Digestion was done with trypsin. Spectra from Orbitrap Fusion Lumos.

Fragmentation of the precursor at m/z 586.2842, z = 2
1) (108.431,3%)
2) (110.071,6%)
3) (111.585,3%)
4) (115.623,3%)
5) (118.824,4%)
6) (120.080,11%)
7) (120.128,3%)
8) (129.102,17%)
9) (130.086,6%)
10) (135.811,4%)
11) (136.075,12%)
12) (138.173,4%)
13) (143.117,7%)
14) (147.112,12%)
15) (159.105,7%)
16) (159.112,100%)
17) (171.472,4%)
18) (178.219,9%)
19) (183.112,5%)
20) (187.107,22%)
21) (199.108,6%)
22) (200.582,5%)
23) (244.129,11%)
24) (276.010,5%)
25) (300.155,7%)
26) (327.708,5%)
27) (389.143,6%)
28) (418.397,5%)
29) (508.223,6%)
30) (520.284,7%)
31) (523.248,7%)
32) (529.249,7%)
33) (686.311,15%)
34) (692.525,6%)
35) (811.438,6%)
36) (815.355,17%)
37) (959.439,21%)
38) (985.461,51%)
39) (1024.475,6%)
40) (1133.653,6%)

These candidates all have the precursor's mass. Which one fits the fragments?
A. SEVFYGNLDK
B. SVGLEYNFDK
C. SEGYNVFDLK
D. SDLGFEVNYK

Choose B, SVGLEYNFDK. Matched fragment ions of the b and y series: 1 for A, 7 for B, 1 for C and 1 for D.

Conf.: secure, 99%
Fragment ions:
* 120.080 = imm. F
* 129.102 = y1-H2O
* 130.086 = y1-NH3
* 136.075 = imm. Y
* 147.112 = y1
* 159.112 = a2
* 187.107 = b2
* 244.129 = b3
* 300.155 = int(GLE)
* 523.248 = y4
* 686.311 = y5
* 815.355 = y6
* 985.461 = y8